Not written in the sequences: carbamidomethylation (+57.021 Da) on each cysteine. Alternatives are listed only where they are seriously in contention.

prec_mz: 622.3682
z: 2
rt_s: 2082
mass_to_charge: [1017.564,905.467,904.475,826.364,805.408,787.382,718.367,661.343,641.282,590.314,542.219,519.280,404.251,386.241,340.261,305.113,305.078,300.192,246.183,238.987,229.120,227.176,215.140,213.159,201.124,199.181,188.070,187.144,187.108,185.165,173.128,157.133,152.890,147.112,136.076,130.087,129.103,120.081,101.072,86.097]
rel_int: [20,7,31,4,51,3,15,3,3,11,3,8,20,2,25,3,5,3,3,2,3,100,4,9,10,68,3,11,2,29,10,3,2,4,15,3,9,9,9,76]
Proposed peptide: ILLVSGAADGTVK - 99%
Mods: none | Chemical formula: C55H98N14O18 | Calculated monoisotopic mass: 1242.7184 Da | Intensity explained: 86% | Bonds covered: 10 of 12 | Measured neutral mass: 1242.722 Da
Annotation: {"b2": 227.176, "imm L/I": 86.097, "a2": 199.181, "y9": 805.408, "y10": 904.475, "int LV-CO": 185.165, "b3": 340.261, "y11": 1017.564, "y4": 404.251, "y8": 718.367, "y6": 590.314, "int TV-CO": 173.128, "int TV": 201.124, "int LV": 213.159, "y1-H2O": 129.103, "y5": 519.280, "y1": 147.112, "y2": 246.183, "y1-NH3": 130.087, "int LVS": 300.192, "y7": 661.343, "y9-H2O": 787.382, "y4-H2O": 386.241, "int VS": 187.108}

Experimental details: This sample is of Sordaria macrospora origin. Sample details: genotype: wild type; medium: SWG medium. Enzyme used for proteolysis: trypsin. The measurements used Q Exactive HF as the mass spectrometer and HCD for fragmentation.